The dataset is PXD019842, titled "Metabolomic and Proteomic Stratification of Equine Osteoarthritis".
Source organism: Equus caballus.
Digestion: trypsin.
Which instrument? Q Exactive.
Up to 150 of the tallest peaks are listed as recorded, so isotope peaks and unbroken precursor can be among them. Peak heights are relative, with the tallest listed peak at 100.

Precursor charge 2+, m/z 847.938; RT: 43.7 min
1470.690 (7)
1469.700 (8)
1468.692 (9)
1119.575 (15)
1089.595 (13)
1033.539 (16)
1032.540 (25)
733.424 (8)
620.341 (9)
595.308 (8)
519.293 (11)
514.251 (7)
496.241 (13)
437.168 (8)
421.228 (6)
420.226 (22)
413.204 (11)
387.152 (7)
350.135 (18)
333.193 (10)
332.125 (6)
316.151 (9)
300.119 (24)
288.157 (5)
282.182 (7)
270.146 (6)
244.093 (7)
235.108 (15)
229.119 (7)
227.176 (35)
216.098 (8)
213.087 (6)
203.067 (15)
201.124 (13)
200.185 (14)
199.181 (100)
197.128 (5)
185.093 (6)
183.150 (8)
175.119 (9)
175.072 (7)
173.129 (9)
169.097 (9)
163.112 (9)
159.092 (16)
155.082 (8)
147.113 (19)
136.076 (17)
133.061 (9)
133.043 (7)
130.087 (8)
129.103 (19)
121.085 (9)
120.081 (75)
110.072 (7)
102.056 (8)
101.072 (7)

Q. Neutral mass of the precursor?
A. The calculation (m/z − 1.00728) × 2 returns 1693.861 Da.

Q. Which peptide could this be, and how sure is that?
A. LISDFSPSDLTVSWK
Probability correct: 99%
Alternative assignments: none

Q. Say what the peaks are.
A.
- y1, 147.113
- y2, 333.193
- y3, 420.226
- y4, 519.293
- y5, 620.341
- y6, 733.424
- y9, 1032.540
- y10, 1119.575
- y13, 1468.692
- b2, 227.176
- y1-H2O, 129.103
- y1-NH3, 130.087
- a2, 199.181
- internal-IS-CO, 173.129
- internal-SD-CO, 175.072
- internal-SP, 185.093
- internal-IS, 201.124
- internal-SD, 203.067
- internal-DL, 229.119
- internal-FS, 235.108
- internal-TVS-H2O, 270.146
- internal-TVS, 288.157
- internal-PSD, 300.119
- internal-ISD, 316.151
- internal-SDF-H2O, 332.125
- internal-SDF, 350.135
- internal-SPSD, 387.152
- internal-PSDL, 413.204
- internal-SDFS, 437.168
- internal-PSDLT, 514.251
- imm. F, 120.081
- imm. W, 159.092
- imm. F 13C, 121.085
- a2 13C, 200.185
- y3 13C, 421.228
- y9 13C, 1033.539
- y13 13C, 1469.700
- y13 13C2, 1470.690

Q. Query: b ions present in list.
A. b2.

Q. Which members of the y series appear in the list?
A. y1, y2, y3, y4, y5, y6, y9, y10 and y13.

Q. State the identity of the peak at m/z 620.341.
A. The peak at m/z 620.341 is the ion y5, which here means the last 5 residues (TVSWK), charge 1+.

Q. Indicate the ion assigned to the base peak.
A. Identity of m/z 199.181: a2 - the first 2 residues (LI), charge 1+, minus CO.